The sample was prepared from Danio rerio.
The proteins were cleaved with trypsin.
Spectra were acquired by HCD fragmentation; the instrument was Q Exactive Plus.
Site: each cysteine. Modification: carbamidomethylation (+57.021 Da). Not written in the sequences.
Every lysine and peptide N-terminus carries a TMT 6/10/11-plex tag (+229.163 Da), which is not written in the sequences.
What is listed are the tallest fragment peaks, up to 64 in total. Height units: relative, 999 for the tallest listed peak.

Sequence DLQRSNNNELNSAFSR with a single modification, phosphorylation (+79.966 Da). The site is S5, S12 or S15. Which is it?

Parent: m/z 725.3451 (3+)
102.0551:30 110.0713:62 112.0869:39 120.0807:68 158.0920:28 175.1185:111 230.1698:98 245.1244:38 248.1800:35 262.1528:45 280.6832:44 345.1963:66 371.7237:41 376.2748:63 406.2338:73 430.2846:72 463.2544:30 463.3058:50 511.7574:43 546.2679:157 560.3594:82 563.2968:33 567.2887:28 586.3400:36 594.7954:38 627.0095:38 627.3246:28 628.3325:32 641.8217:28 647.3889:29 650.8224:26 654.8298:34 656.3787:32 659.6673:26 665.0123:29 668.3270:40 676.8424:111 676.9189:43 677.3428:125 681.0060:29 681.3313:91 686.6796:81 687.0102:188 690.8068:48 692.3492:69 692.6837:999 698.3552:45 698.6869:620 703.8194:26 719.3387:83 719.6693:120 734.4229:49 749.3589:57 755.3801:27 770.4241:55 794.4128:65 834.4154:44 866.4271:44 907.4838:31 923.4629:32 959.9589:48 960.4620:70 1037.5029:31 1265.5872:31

DLQRS[Phospho]NNNELNSAFSR, with S5 as the site. y_6 at 681.3313, b_9++ at 690.8068 and y_7 at 794.4128 will fit S5 but will not fit S12. Ion(s) y_6 at 681.3313, b_9++ at 690.8068 and y_7 at 794.4128: match for S5, no match for S15.

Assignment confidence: high
Interpreted peaks: [(175.1185, "y_1"), (262.1528, "y_2"), (567.2887, "y_5"), (681.3313, "y_6"), (794.4128, "y_7"), (923.4629, "y_8"), (1037.5029, "y_9"), (1265.5872, "y_11"), (345.1963, "b_1"), (586.3400, "b_3"), (371.7237, "b_4++"), (690.8068, "b_9++"), (158.0920, "y_1-NH3"), (245.1244, "y_2-NH3"), (866.4271, "y_15-H3PO4++"), (406.2338, "b_5-H3PO4++"), (463.2544, "b_6-H3PO4++"), (641.8217, "b_9-H3PO4++"), (698.3552, "b_10-H3PO4++"), (755.3801, "b_11-H3PO4++"), (834.4154, "b_13-H3PO4++"), (430.2846, "a_2"), (692.6837, "parent-H3PO4+++"), (719.3387, "parent-H2O+++"), (719.6693, "parent-NH3+++"), (102.0551, "imm E"), (112.0869, "imm R-NH3"), (120.0807, "imm F"), (230.1698, "whole tag")]